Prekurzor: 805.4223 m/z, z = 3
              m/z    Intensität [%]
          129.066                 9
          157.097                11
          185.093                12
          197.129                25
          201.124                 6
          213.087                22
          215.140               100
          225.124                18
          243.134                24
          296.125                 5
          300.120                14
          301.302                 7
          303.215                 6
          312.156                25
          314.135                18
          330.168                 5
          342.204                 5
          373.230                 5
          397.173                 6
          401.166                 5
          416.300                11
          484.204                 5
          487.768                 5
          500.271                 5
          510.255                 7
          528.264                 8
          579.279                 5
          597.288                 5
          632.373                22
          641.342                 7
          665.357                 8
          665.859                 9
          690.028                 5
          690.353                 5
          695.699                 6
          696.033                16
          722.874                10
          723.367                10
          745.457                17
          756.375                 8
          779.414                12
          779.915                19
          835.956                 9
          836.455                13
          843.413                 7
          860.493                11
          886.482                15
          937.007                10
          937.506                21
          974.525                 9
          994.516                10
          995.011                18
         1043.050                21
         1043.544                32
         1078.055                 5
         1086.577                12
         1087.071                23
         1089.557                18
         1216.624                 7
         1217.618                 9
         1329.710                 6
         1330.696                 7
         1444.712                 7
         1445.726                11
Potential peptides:
* EISPDTTLLDLQNNDISELRK (confidence 0.99)
PTMs: none
Theoretical neutral mass: 2413.2336 Da
Error: +4.7 ppm
Bonds covered: 16 of 20
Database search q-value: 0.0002
From protein: Biglycan (BGN, P21810)
Location: 87-107
Taxon: Homo sapiens
Neutral mass: 2413.245 Da
Order not fixed by the main ion series: E1-I2, Q12-N13, S17-E18, R20-K21
Peak labels:
int. SP-CO 157.097
int. SP 185.093
int. IS 201.124
int. PD 213.087
a2 215.140
b2-H2O 225.124
b2 243.134
int. PDT-H2O 296.125
int. SPD 300.120
y2 303.215
b3-H2O 312.156
int. PDT 314.135
b3 330.168
int. LLD 342.204
y6(2+) 373.230
int. SPDT 401.166
y3 416.300
y8(2+) 487.768
int. PDTTL 528.264
y5 632.373
y11(2+) 665.357
y11(2+) isotope 665.859
y18(3+) 695.699
y12(2+) 722.874
y6 745.457
y13(2+) 779.414
y13(2+) isotope 779.915
y14(2+) 835.956
y14(2+) isotope 836.455
y7 860.493
y15(2+) 886.482
y16(2+) 937.007
y16(2+) isotope 937.506
y8 974.525
y17(2+) 994.516
y17(2+) isotope 995.011
y18(2+) 1043.050
y18(2+) isotope 1043.544
y19-NH3(2+) 1078.055
y19(2+) 1086.577
y19(2+) isotope 1087.071
y10 1216.624
y10 isotope 1217.618
y11 1329.710

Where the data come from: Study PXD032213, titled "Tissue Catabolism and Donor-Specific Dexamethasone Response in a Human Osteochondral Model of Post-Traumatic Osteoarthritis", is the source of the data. Origin (species): Homo sapiens. Conditions of this sample: material: articular cartilage; clinical group: normal (Collins grade 0-1); treatment: no treatment; time: 21 days culture; medium: low-glucose phenol red-free DMEM. The protein sample was treated with trypsin for digestion. Fragmentation was carried out by HCD, with Q Exactive HF-X as the instrument.